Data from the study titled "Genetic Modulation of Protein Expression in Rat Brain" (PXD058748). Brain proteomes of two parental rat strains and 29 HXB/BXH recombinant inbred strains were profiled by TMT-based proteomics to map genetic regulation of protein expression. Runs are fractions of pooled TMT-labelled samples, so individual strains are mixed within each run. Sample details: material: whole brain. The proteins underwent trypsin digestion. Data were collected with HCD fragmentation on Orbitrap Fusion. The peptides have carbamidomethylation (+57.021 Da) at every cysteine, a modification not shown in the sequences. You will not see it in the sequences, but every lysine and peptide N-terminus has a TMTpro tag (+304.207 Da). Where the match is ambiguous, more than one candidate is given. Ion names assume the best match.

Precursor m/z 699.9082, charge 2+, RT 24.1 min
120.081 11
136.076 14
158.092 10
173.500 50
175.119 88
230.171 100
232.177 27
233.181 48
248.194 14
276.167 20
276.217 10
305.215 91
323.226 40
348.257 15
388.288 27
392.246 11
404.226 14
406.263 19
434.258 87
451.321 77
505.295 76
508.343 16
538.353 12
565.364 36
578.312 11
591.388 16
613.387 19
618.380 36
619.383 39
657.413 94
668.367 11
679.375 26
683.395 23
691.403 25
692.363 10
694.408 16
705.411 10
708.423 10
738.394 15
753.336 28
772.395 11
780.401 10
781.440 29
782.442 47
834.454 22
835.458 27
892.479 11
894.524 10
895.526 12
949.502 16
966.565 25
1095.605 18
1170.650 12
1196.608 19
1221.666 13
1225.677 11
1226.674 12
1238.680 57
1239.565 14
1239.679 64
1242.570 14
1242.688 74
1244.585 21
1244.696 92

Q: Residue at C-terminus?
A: That is lysine (K).

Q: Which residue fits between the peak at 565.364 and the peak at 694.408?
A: Measured gap 129.044 versus residue mass 129.043: a match to glutamate (E).

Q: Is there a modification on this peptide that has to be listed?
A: No, there is none to report.

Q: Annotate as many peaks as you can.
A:
* 451.32 = y1
* 508.34 = y2
* 565.36 = y3
* 694.41 = y4
* 781.44 = y5
* 894.52 = y6
* 434.26 = b1
* 505.30 = b2
* 618.38 = b3
* 705.41 = b4
* 834.45 = b5
* 406.26 = a1
* 691.40 = prec-NH3 2+
* 305.22 = tag ion

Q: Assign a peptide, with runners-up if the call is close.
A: EAISEGGK
Estimated confidence: confident, 99%

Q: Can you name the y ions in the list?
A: y1, y2, y3, y4, y5 and y6.